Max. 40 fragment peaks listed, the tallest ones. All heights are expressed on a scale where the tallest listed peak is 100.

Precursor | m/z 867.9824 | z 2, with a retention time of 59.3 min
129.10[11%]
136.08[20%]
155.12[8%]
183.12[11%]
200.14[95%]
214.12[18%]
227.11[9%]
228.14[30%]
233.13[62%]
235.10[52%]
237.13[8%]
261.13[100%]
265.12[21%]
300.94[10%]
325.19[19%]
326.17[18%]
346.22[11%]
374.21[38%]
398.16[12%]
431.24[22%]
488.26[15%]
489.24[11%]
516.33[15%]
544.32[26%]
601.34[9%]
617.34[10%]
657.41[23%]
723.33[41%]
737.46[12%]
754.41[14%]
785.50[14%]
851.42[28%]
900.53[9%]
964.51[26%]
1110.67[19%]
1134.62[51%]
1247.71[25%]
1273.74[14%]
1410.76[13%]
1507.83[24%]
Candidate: NLPYIGILKPEVYTD, 99%
Chemical formula: C82H127N17O24; Backbone bonds with an ion: 9 of 14
Ions assigned:
  136.08 imm. Y
  200.14 a2
  227.11 int PE
  228.14 b2
  233.13 int PY-CO
  235.10 y2
  237.13 int YT-CO
  261.13 int PY
  265.12 int YT
  325.19 b3
  326.17 int PEV
  374.21 int LPY
  398.16 y3
  431.24 int PYIG
  488.26 b4
  489.24 int PEVY
  544.32 int PYIGI
  601.34 b5
  657.41 int PYIGIL
  723.33 y6
  754.41 y13²⁺
  851.42 y7
  964.51 y8
  1134.62 y10
  1247.71 y11
  1410.76 y12
  1507.83 y13

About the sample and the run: Sample conditions: material: bacterial cells; medium: meat simulation medium; time: exponential growth phase. Protease used: trypsin. Recorded with HCD fragmentation (instrument: Q Exactive HF-X).